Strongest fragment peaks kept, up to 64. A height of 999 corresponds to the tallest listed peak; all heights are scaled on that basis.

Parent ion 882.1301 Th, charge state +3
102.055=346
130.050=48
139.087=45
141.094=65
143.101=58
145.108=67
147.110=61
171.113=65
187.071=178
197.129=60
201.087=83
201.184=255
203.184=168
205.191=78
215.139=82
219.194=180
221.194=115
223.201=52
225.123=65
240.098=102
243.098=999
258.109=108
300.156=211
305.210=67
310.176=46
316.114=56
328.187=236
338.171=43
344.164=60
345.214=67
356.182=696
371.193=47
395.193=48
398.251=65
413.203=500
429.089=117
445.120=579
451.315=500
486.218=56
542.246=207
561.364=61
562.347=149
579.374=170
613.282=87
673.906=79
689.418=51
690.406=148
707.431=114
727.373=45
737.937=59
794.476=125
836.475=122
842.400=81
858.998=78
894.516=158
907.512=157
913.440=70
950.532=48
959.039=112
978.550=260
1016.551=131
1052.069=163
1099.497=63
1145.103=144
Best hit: [Acetyl]-AELGEADEAELQRLVAAEQQK[iTRAQ8plex] - 99%
Modified residues: acetylation on the N-terminus and an iTRAQ 8-plex tag on K21 | Elemental formula: C105[13C]7H186N31[15N]O41 | Calculated mass: 2643.3658 Da | Share of listed intensity explained: 73% | Order taken from the database: A1-E2, R13-V15
Matched peaks:
- immonium E, 102.055
- int LG, 171.113
- int GE, 187.071
- int EA, 201.087
- int EQ-H2O, 240.098
- b2, 243.098
- int EQ, 258.109
- int ELG, 300.156
- whole tag, 305.210
- int EAD, 316.114
- a3, 328.187
- b3-H2O, 338.171
- b3, 356.182
- int ELQ, 371.193
- b4-H2O, 395.193
- int LQR, 398.251
- b4, 413.203
- y1, 451.315
- b5, 542.246
- y2-H2O, 561.364
- y2-NH3, 562.347
- y2, 579.374
- b6, 613.282
- y9++, 673.906
- y3-H2O, 689.418
- y3-NH3, 690.406
- y3, 707.431
- y10++, 737.937
- y11++, 794.476
- y4, 836.475
- y12++, 858.998
- y13++, 894.516
- y5, 907.512
- y14-NH3++, 950.532
- y14++, 959.039
- y6, 978.550
- y15++, 1016.551
- y16++, 1052.069
- y18++, 1145.103

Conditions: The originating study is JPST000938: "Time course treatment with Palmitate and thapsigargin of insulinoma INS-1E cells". The biological source of the sample is Rattus rattus. Proteins were cut into peptides with trypsin. The peptide ions were fragmented by HCD; the mass spectrometer was LTQ Orbitrap Velos.